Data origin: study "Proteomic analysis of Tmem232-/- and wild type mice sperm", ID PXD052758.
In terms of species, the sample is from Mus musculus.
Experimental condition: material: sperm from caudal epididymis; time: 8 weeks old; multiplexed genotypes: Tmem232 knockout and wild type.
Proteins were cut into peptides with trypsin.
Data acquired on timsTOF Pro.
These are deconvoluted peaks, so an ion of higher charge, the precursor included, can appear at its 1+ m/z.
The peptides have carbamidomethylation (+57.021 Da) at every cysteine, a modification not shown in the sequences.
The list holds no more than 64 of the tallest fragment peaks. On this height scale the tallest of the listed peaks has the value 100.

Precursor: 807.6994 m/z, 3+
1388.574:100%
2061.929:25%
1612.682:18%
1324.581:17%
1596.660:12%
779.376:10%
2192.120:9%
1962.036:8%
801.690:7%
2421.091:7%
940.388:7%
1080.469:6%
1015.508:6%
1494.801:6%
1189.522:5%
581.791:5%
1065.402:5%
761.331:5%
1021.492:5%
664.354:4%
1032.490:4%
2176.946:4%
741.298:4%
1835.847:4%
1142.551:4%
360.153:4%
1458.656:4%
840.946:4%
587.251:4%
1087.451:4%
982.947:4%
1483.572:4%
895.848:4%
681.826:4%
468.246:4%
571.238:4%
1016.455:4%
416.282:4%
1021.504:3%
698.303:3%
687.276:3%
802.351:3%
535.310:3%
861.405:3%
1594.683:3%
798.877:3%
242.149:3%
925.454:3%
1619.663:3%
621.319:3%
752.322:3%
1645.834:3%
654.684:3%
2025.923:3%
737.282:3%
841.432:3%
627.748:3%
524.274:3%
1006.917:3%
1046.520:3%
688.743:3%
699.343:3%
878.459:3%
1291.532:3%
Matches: {"PFDPENTEEAEFHVDESTTVK": "almost certain"}
Monoisotopic mass: 2420.0656 Da | Bond coverage: 12 of 20 | Precursor neutral mass: 2420.076 Da | Order not fixed by the main ion series: P1-F2, T7-E9, A10-E11, S17-K21
Peaks accounted for: 535.310 y5, 664.354 y6, 779.376 y7, 878.459 y8, 1015.508 y9, 581.791 y10++, 681.826 y12++, 861.405 y15++, 1835.847 y16, 982.947 y17++, 2061.929 y18, 2176.946 y19, 360.153 b3, 802.351 y14-NH3++, 1080.469 y19-NH3++, 1388.574 b12-H2O, 801.690 p-H2O+++, 2421.091 p, 571.238 PENTE internal